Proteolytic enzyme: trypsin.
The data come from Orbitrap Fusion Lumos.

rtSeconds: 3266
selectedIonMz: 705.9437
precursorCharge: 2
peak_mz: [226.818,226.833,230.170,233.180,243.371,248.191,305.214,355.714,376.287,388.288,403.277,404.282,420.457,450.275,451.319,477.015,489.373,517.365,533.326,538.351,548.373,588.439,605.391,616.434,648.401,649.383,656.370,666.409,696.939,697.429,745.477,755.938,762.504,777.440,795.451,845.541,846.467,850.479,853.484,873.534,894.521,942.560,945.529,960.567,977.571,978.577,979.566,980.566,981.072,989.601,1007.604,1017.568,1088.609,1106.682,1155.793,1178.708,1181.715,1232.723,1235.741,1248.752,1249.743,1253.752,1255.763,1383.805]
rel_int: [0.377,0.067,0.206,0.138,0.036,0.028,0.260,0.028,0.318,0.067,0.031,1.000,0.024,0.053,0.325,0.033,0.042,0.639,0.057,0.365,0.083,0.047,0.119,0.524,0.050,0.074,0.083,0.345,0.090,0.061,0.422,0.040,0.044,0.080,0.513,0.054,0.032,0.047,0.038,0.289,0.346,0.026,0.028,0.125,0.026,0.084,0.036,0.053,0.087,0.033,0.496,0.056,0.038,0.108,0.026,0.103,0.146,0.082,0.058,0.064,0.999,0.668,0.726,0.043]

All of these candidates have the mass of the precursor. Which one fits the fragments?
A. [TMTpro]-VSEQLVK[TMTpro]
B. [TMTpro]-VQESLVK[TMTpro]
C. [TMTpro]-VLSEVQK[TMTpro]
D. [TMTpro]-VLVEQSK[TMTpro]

Option D: [TMTpro]-VLVEQSK[TMTpro].

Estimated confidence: 99%
Marked peaks: 404.28 [b_1] | 517.37 [b_2] | 616.43 [b_3] | 795.45 [y_4] | 1007.60 [y_6] | 745.48 [b_4] | 538.35 [y_2] | 894.52 [y_5] | 666.41 [y_3] | 451.32 [y_1] | 376.29 [a_1] | 873.53 [b_5] | 305.21 [tag ion] | 960.57 [b_6] | 696.94 [precursor-H2O++] | 777.44 [y_4-H2O] | 649.38 [y_3-NH3] | 697.43 [precursor-NH3++] | 845.54 [a_5] | 648.40 [y_3-H2O] | 588.44 [a_3] | 489.37 [a_2] | 989.60 [y_6-H2O] | 942.56 [b_6-H2O]